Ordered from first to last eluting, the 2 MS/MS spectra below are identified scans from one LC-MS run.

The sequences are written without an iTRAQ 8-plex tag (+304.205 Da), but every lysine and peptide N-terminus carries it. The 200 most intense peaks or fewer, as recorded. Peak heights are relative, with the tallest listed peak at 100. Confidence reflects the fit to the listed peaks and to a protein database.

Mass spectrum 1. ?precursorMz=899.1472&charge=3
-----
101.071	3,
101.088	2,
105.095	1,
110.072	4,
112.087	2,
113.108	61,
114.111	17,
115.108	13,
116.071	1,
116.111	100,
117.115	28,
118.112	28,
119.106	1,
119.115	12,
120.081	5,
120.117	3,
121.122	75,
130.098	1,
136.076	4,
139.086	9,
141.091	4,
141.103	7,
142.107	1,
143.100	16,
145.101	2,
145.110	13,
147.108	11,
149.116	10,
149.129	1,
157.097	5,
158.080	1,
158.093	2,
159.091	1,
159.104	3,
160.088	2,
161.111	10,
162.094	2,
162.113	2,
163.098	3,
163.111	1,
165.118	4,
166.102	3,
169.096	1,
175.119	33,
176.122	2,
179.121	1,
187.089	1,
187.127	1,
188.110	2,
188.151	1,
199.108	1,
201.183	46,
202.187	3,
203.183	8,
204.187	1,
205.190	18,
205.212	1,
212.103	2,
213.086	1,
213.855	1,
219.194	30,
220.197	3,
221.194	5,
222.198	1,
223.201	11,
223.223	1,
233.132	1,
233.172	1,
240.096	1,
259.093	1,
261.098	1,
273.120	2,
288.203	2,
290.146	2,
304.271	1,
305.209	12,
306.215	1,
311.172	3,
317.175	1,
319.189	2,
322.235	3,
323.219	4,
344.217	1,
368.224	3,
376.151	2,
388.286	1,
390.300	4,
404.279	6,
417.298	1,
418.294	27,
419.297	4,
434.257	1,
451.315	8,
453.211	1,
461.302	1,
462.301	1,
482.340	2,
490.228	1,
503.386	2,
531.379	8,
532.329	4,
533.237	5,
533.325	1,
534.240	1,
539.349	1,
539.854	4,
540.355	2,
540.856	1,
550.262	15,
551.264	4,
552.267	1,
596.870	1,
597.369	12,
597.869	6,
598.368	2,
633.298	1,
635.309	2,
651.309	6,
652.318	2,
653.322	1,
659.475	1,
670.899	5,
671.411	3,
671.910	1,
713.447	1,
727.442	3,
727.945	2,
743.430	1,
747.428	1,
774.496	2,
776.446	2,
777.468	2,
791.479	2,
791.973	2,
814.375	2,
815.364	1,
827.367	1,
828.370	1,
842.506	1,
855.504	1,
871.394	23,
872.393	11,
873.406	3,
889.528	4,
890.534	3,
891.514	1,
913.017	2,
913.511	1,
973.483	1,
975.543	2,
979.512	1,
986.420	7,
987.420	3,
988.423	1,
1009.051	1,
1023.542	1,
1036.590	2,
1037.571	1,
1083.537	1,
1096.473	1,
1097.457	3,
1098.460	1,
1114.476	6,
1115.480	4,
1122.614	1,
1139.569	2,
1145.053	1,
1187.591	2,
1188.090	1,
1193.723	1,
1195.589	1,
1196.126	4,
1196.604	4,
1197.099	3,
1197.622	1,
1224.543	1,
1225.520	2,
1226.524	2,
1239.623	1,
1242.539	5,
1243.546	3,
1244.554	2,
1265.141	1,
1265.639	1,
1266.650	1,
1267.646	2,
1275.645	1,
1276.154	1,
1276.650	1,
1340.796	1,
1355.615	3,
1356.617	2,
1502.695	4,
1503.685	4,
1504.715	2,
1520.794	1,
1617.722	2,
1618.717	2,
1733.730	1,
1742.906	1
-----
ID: LIKDDFLQQN[Deamidated]GYTPYDR - almost certain, 99%
Mods: deamidation on N10; Monoisotopic mass: 2694.4115 Da; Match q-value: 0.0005; Precursor neutral mass: 2694.420 Da
Marked peaks: [(175.119, "y1"), (290.146, "y2"), (453.211, "y3"), (550.262, "y4"), (651.309, "y5"), (814.375, "y6"), (871.394, "y7"), (986.420, "y8"), (1114.476, "y9"), (1242.539, "y10"), (1355.615, "y11"), (1502.695, "y12"), (1617.722, "y13"), (1139.569, "y16++"), (418.294, "b1"), (531.379, "b2"), (482.340, "b3++"), (539.854, "b4++"), (1193.723, "b5"), (597.369, "b5++"), (1340.796, "b6"), (670.899, "b6++"), (727.442, "b7++"), (791.479, "b8++"), (855.504, "b9++"), (913.017, "b10++"), (158.093, "y1-NH3"), (273.120, "y2-NH3"), (533.237, "y4-NH3"), (633.298, "y5-H2O"), (1096.473, "y9-H2O"), (1097.457, "y9-NH3"), (1224.543, "y10-H2O"), (1225.520, "y10-NH3"), (390.300, "a1"), (503.386, "a2"), (376.151, "internal PYD"), (776.446, "internal IKDD"), (101.071, "immonium Q"), (112.087, "immonium R-NH3"), (136.076, "immonium Y"), (113.108, "tag reporter"), (114.111, "tag reporter"), (115.108, "tag reporter"), (116.111, "tag reporter"), (117.115, "tag reporter"), (118.112, "tag reporter"), (119.106, "tag reporter"), (119.115, "tag reporter"), (120.117, "tag reporter"), (121.122, "tag reporter"), (176.122, "y1 M+1"), (419.297, "b1 M+1"), (534.240, "y4-NH3 M+1"), (540.355, "b4++ M+1"), (540.856, "b4++ M+2"), (551.264, "y4 M+1"), (552.267, "y4 M+2"), (597.869, "b5++ M+1"), (598.368, "b5++ M+2"), (652.318, "y5 M+1"), (653.322, "y5 M+2"), (727.945, "b7++ M+1"), (872.393, "y7 M+1"), (913.511, "b10++ M+1"), (987.420, "y8 M+1"), (988.423, "y8 M+2"), (1098.460, "y9-NH3 M+1"), (1115.480, "y9 M+1"), (1226.524, "y10-NH3 M+1"), (1243.546, "y10 M+1"), (1244.554, "y10 M+2"), (1356.617, "y11 M+1"), (1618.717, "y13 M+1")]

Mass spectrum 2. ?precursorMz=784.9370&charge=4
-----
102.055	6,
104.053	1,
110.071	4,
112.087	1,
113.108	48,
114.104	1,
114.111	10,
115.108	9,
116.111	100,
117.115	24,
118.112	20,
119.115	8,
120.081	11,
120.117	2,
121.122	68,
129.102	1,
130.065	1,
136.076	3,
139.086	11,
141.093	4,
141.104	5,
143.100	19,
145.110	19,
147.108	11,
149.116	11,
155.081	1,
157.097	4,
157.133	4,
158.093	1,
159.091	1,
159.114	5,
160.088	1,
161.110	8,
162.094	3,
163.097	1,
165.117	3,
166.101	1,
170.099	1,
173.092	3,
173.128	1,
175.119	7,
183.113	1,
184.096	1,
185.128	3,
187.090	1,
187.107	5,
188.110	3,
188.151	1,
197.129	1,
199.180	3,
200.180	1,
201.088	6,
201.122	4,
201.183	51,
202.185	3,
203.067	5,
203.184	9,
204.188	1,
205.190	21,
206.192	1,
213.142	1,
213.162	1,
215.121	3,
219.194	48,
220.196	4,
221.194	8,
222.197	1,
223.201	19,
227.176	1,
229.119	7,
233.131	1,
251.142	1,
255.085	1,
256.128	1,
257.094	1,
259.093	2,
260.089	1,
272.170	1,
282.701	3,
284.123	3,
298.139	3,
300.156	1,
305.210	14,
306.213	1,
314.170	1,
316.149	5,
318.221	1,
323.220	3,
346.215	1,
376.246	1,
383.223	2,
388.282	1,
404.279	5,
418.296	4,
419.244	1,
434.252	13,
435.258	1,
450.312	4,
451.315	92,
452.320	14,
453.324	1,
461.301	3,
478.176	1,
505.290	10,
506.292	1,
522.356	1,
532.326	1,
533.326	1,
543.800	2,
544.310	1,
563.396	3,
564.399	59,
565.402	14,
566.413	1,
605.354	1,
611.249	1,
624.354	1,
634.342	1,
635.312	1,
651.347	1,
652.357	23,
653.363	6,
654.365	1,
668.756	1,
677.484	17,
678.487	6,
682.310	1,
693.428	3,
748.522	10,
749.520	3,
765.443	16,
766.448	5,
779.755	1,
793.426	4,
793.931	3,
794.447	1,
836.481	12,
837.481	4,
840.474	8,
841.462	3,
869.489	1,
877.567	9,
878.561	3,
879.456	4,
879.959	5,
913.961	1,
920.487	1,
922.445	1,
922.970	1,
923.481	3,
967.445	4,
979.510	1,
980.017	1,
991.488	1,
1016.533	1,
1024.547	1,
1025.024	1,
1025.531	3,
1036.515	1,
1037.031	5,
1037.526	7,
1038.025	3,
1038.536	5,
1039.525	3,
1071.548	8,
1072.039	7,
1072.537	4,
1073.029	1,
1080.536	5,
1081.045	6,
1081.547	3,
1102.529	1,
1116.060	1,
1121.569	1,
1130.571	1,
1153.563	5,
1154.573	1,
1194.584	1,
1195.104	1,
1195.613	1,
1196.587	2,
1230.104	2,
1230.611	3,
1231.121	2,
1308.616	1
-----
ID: EAFLASDDKGDSLDSVEALIK via the M+1 peak - almost certain, 99%
Mods: only the fixed ones; Monoisotopic mass: 3134.7115 Da; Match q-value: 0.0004; Precursor neutral mass: 3135.719 Da (M+1 peak)
Marked peaks: [(451.315, "y1"), (564.399, "y2"), (282.701, "y2++"), (677.484, "y3"), (748.522, "y4"), (877.567, "y5"), (532.326, "y7++"), (434.252, "b1"), (505.290, "b2"), (652.357, "b3"), (765.443, "b4"), (836.481, "b5"), (1153.563, "b8"), (793.426, "b9++"), (879.456, "b11++"), (922.970, "b12++"), (979.510, "b13++"), (1037.031, "b14++"), (1080.536, "b15++"), (1194.584, "b17++"), (1230.104, "b18++"), (634.342, "b3-H2O"), (913.961, "b12-H2O++"), (1071.548, "b15-H2O++"), (1121.569, "b16-NH3++"), (624.354, "a3"), (157.133, "internal LA-CO"), (173.092, "internal EA-CO"), (173.128, "internal SL-CO"), (183.113, "internal SL-H2O"), (185.128, "internal LA"), (187.107, "internal SV"), (199.180, "internal LI-CO"), (201.088, "internal EA"), (201.122, "internal SL"), (203.067, "internal SD"), (227.176, "internal LI"), (229.119, "internal LD"), (260.089, "internal GDS"), (298.139, "internal DSL-H2O"), (300.156, "internal VEA"), (314.170, "internal EAL"), (316.149, "internal DSL"), (605.354, "internal DKG"), (102.055, "immonium E"), (305.210, "tag ion"), (113.108, "tag reporter"), (114.104, "tag reporter"), (114.111, "tag reporter"), (115.108, "tag reporter"), (116.111, "tag reporter"), (117.115, "tag reporter"), (118.112, "tag reporter"), (119.115, "tag reporter"), (120.117, "tag reporter"), (121.122, "tag reporter"), (306.213, "tag ion M+1"), (435.258, "b1 M+1"), (452.320, "y1 M+1"), (453.324, "y1 M+2"), (506.292, "b2 M+1"), (565.402, "y2 M+1"), (653.363, "b3 M+1"), (654.365, "b3 M+2"), (678.487, "y3 M+1"), (749.520, "y4 M+1"), (766.448, "b4 M+1"), (793.931, "b9++ M+1"), (837.481, "b5 M+1"), (879.959, "b11++ M+1"), (980.017, "b13++ M+1"), (1037.526, "b14++ M+1"), (1038.025, "b14++ M+2"), (1038.536, "b14++ M+3"), (1081.045, "b15++ M+1"), (1081.547, "b15++ M+2"), (1154.573, "b8 M+1"), (1230.611, "b18++ M+1"), (1231.121, "b18++ M+2")]

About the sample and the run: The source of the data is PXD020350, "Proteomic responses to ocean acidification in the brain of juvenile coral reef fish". Sample species: Acanthochromis polyacanthus. Proteins were cut into peptides with trypsin. The spectra were recorded on Q Exactive HF.